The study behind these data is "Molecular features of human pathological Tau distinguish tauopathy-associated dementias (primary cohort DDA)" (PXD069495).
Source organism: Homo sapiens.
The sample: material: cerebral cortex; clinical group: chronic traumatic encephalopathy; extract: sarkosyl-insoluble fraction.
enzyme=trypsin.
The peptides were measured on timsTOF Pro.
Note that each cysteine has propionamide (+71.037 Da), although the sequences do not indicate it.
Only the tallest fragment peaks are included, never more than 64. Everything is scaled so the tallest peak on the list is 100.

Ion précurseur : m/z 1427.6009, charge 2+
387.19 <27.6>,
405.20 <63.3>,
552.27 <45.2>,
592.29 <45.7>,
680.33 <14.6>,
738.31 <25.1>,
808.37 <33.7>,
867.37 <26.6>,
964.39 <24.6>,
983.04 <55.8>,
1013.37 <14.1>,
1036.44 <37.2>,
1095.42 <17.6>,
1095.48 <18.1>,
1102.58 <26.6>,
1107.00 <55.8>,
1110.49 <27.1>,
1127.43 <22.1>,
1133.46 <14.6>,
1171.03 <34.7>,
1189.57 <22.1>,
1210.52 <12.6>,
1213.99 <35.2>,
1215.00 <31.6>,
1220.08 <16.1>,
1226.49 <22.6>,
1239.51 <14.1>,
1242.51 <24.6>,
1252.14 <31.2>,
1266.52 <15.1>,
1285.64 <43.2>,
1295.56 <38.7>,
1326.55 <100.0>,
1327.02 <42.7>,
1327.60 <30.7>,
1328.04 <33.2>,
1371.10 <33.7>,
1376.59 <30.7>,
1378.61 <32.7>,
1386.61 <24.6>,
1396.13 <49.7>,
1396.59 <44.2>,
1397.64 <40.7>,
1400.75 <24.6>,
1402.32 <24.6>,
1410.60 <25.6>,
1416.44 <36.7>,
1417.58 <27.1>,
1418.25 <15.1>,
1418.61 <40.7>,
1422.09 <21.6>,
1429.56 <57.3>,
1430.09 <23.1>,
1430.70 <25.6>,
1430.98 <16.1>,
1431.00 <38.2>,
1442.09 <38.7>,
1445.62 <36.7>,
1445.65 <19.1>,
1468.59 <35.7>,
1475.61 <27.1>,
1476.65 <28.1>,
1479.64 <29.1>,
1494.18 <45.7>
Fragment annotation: 405.20 y(3) +EEK | 552.27 y(4) +F | 680.33 y(5) +Q | 808.37 y(6) +Q | 1110.49 y(8) +QC | 1239.51 y(9) +E | 1386.61 y(10) +F | 1213.99 y(18)++ | 1326.55 y(20)++ +PQ | 738.31 b(6) | 867.37 b(7) +E | 1468.59 b(12) | 387.19 y(3)-H2O | 964.39 b(8)-NH3 | 1095.42 b(9)-NH3 | 1418.61 precursor-H2O++
Top hit: TTPQYM(+15.99)ENMEQVFEQCQQFEEK [fairly high, 95%]
Mods: oxidation on M6
Calculated mass: 2853.1932 Da
Intensity explained: 27%
Protein: Protein kinase C and casein kinase substrate in neurons protein 1 (PACSIN1, Q9BY11)
Residues whose order the peaks leave open: P3-Q4, Y5-M6, N8-V12, Q15-C16, E20-K22